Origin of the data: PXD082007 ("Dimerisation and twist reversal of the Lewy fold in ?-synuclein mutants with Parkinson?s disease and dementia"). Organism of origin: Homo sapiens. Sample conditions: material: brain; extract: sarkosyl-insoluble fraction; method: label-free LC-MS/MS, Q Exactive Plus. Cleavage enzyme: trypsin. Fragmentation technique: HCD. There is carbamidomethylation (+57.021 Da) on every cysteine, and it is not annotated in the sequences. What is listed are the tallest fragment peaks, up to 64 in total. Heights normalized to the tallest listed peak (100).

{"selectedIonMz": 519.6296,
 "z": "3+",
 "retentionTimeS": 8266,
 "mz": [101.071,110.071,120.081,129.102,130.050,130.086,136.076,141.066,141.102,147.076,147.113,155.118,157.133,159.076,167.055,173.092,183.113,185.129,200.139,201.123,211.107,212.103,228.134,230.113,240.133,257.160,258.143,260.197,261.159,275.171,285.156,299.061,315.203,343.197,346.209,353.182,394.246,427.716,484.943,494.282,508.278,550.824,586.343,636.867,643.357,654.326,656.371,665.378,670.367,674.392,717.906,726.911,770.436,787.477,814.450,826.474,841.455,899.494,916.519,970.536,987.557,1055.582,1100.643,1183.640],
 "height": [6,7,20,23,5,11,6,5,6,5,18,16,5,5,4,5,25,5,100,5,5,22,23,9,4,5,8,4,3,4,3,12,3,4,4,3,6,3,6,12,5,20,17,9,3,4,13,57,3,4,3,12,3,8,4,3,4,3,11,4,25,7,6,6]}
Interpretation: NLGTALAELRTAAQK, probability 99%
PTMs: none | Monoisotopic mass: 1555.8682 Da | Error: -0.8 ppm | Bond coverage: 11 of 14 | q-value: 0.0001 | Taxon: Homo sapiens
Marked peaks:
101.071,imm Q
129.102,y(1)-H2O
130.086,y(1)-NH3
141.066,int GT-H2O
147.113,y(1)
157.133,int AL-CO
159.076,int GT
173.092,int TA
185.129,int AL
200.139,a(2)
211.107,b(2)-NH3
212.103,int GTA-H2O
228.134,b(2)
230.113,int GTA
257.160,a(3)
258.143,y(2)-NH3
275.171,y(2)
285.156,b(3)
343.197,int LGTA
346.209,y(3)
394.246,y(7)(2+)
494.282,y(9)(2+)
550.824,y(10)(2+)
586.343,y(11)(2+)
636.867,y(12)(2+)
665.378,y(13)(2+)
674.392,y(6)
787.477,y(7)
899.494,y(8)-NH3
916.519,y(8)
970.536,y(9)-NH3
987.557,y(9)
1100.643,y(10)